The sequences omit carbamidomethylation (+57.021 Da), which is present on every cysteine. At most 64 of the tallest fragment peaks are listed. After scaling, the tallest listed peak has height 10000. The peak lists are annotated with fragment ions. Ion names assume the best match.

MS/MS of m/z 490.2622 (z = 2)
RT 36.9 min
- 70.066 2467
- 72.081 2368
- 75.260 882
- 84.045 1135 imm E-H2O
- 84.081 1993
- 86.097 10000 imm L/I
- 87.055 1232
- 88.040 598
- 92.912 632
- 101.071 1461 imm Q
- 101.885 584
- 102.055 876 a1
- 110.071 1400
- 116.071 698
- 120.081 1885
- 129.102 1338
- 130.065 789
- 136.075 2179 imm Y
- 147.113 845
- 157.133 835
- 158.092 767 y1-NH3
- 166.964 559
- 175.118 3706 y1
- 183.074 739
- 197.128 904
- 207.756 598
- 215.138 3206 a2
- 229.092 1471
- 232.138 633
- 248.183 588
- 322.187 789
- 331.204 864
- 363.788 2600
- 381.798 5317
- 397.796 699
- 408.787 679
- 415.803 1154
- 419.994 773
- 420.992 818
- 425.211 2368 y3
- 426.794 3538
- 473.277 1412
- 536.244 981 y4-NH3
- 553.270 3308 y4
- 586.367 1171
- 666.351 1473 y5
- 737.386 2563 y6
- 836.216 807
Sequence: ELALQSYR 0.99
Mods: none; Formula: C43H70N12O14; Theoretical neutral mass: 978.5134 Da; Precursor mass error: -3.7 ppm; Cleavages seen: 5 of 7; Protein's organism: Nitrospira moscoviensis; Precursor neutral mass: 978.510 Da

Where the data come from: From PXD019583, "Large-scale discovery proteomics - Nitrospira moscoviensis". The sample was prepared from Nitrospira moscoviensis. The sample: run type: fraction series; strain: M-1; genome: NZ_CP011801.1; material: cells; medium: NOB mineral salts medium with nitrite; setting: membrane bioreactor, steady state; extract: soluble protein fraction, high pH reversed-phase fractionated; fraction: high pH fraction 8. The enzyme used for digestion was trypsin. The data come from Q Exactive.